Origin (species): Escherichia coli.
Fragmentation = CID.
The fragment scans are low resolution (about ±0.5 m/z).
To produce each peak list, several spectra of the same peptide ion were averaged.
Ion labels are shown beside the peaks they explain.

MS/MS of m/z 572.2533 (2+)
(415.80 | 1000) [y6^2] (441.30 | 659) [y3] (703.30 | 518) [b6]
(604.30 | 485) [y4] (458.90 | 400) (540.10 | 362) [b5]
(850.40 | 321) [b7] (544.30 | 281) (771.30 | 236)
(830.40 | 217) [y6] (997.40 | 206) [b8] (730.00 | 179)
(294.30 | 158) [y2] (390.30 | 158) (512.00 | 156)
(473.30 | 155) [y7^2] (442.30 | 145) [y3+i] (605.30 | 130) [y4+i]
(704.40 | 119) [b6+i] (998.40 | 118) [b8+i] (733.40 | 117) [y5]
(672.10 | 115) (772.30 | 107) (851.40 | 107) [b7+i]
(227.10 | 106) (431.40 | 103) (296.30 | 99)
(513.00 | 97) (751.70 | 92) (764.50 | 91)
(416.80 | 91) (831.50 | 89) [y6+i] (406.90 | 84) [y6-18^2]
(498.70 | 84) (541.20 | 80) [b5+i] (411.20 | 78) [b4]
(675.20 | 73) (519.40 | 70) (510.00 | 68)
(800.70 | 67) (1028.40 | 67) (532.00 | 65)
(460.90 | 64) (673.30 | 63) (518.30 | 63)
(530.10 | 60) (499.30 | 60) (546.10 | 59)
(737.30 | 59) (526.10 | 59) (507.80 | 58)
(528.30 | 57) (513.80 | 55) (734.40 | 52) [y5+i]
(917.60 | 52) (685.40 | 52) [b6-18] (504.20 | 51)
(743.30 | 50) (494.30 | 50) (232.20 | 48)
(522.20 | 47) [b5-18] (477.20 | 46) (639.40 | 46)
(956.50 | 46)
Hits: {"Q(pyro)SDPEYFFK": "confident, 99%"}
Cleavages seen: 7 of 8
Source protein: Tyrosine--tRNA ligase (tyrS, P0AGJ9)
Position in protein: 391-399
Order taken from the database: Q1-S2